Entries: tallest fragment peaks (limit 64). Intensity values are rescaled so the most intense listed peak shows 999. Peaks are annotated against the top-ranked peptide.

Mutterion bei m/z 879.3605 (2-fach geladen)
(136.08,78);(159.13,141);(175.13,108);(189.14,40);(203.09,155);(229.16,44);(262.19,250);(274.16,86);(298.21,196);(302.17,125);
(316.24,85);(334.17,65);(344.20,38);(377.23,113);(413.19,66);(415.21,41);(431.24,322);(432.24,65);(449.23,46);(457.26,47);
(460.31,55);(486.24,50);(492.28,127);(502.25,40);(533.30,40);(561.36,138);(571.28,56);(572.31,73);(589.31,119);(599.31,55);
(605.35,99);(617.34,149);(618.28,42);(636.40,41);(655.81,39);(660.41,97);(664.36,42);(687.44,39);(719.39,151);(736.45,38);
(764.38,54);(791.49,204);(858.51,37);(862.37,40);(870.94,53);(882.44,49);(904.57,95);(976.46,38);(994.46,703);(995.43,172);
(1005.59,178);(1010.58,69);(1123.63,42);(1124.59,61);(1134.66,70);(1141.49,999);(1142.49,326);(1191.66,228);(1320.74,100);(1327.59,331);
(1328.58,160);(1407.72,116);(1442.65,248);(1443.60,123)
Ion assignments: 262.19 y2 +SR | 377.23 y3 +D | 492.28 y4 +D | 605.35 y5 +L | 719.39 y6 +N | 994.46 y8 +DC[Carbamidomethyl] | 1141.49 y9 +F | 571.28 y9++ | 1327.59 y10 +W | 664.36 y10++ | 1442.65 y11 +D | 203.09 b2 +DS | 316.24 b3 +L | 431.24 b4 +D | 617.34 b5 +W | 764.38 b6 +F | 976.46 y8-H2O | 1123.63 y9-H2O | 1124.59 y9-NH3 | 298.21 b3-H2O | 413.19 b4-H2O | 599.31 b5-H2O | 589.31 a5 | 736.45 a6 | 175.13 y1 or a2 | 159.13 immonium W | 432.24 b4 iso1 | 618.28 b5 iso1 | 995.43 y8 iso1 | 1142.49 y9 iso1 | 1328.58 y10 iso1 | 1443.60 y11 iso1
Candidate: DSLDWFDC[Carbamidomethyl]NLDDSR (confidence 0.99)
PTMs: carbamidomethylation on C8
Monoisotopic mass: 1756.6999 Da
Mass error: +3.7 ppm
Share of listed intensity explained: 70%
Bonds covered: 10 of 13
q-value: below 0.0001
Protein's organism: Nitrosopumilus maritimus
Observed mass: 1756.706 Da
Order not shown by the fragments: D1-S2, D7-C8, S13-R14

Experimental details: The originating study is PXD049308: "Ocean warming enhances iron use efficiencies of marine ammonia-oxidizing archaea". This one is from Nitrosopumilus maritimus SCM1. Sample details: strain: SCM1; material: whole cells; medium: trace metal clean medium with 1 mM ammonia. Digestion of the proteins employed trypsin. The instrument in this experiment was Orbitrap Fusion. The fragment scans are low resolution (about ±0.5 m/z).